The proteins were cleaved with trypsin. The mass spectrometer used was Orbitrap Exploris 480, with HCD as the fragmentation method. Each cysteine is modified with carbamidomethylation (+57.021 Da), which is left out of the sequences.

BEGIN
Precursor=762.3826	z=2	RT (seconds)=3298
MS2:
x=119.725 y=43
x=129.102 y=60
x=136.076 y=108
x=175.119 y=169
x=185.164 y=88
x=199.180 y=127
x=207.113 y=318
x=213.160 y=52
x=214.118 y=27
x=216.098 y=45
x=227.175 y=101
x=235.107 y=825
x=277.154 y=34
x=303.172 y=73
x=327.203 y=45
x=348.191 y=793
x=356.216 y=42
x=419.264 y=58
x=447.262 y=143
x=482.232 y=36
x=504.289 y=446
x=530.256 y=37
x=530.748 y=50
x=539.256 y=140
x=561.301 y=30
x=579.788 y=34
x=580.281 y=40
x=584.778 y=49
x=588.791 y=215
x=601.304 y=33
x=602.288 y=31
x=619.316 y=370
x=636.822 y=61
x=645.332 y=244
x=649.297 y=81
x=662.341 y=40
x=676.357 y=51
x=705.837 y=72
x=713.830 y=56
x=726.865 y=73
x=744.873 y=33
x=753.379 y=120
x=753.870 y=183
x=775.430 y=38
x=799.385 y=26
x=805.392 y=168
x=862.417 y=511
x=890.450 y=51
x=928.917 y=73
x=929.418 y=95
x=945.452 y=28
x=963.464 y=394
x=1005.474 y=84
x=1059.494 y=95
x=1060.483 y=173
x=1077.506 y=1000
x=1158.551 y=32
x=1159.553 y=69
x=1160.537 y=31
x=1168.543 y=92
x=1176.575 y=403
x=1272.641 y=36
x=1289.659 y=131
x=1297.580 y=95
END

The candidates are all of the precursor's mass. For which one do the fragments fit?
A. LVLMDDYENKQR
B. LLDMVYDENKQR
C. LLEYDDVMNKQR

Answer: C
Matches among the b and y ions: 4 for A, 6 for B and 13 for C.

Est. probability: 99%
Peak annotations: 136.076 Imm-Y; 175.119 y1+; 199.180 a2+; 227.175 b2+; 303.172 y2+; 356.216 b3+; 584.778 y9++; 602.288 b10-H2O++; 649.297 y10++; 676.357 y5+; 705.837 y11++; 753.379 p-H2O++; 753.870 p-NH3++; 775.430 y6+; 890.450 y7+; 1005.474 y8+; 1168.543 y9+; 1297.580 y10+
Likely co-fragmented peptide: AYLVNTGWNGSGKR, 2+, precursor 761.89. Ions: 235.107 b2+; 348.191 b3+; 447.262 b4+; 504.289 y5+; 561.301 b5+